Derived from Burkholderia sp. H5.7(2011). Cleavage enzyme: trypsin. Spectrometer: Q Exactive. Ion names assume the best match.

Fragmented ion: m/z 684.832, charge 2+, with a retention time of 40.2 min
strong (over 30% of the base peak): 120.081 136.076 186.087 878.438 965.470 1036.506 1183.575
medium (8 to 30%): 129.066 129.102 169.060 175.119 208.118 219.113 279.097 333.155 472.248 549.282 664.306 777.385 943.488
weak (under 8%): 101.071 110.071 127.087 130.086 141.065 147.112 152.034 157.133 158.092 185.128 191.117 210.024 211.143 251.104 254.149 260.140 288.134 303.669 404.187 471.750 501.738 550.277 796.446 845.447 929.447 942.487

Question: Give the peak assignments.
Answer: {"y1 +R": 175.119, "y4 +C[+57.0215]LT": 549.282, "y5 +D": 664.306, "y6 +I": 777.385, "y7 +T": 878.438, "y8 +S": 965.470, "y9 +A": 1036.506, "y10 +F": 1183.575, "b2 +GQ": 186.087, "b3 +F": 333.155, "b4 +A": 404.187, "b2-NH3": 169.060, "a2": 158.092, "int(FA-CO)": 191.117, "int(FA)": 219.113, "immonium Q": 101.071, "immonium F": 120.081}

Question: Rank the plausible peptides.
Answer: GQFASTIDC[+57.0215]LTR (prob. 99%)

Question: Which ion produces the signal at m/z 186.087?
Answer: The identity of the m/z 186.087 peak is b2: the first 2 residues (GQ), charge 1+.